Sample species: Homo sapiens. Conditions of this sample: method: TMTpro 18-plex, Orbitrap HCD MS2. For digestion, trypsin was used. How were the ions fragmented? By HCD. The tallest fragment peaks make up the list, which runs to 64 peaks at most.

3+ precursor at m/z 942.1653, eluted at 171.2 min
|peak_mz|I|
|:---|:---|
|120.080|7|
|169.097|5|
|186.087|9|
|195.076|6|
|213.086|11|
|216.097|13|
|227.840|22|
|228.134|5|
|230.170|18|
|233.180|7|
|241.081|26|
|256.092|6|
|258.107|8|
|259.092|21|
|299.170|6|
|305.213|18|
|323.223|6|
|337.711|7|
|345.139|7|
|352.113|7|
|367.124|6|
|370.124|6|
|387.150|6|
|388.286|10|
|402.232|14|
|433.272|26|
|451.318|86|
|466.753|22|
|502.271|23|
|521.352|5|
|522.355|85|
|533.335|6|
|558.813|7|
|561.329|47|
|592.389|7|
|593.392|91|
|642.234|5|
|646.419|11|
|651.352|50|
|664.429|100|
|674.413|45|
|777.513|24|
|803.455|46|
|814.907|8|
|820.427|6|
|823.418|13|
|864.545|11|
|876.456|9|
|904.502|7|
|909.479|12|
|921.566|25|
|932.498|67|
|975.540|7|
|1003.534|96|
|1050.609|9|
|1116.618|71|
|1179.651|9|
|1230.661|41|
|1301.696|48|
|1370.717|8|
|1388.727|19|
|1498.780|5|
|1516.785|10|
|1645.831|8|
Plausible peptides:
#1 (tmtpro)-QQLEEALNASQEEEGSLAAAK(tmtpro) (confidence 0.99)
PTMs: a TMTpro tag on the N-terminus and a TMTpro tag on K21; Calculated monoisotopic mass: 2823.4747 Da; Share of listed intensity explained: 79%; Cleavages seen: 20 of 20; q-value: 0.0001; Source protein: Cingulin (CGN, Q9P2M7); Taxon: Homo sapiens; Residues whose order the peaks leave open: none
Interpreted peaks:
186.087  NA internal
216.097  SQ internal
228.134  LN internal
241.081  EE-H2O internal
258.107  QE internal
259.092  EE internal
299.170  ALN internal
305.213  intact tag
345.139  SQE internal
387.150  QEE internal
433.272  b1
451.318  y1
522.355  y2
533.335  a2
561.329  b2
593.392  y3
646.419  a3
664.429  y4
674.413  b3
777.513  y5
803.455  b4
864.545  y6
904.502  a5
921.566  y7
932.498  b5
975.540  a6
1003.534  b6
1050.609  y8
1116.618  b7
1179.651  y9
1230.661  b8
1301.696  b9
1370.717  b10-H2O
1388.727  b10
1498.780  b11-H2O
1516.785  b11
1645.831  b12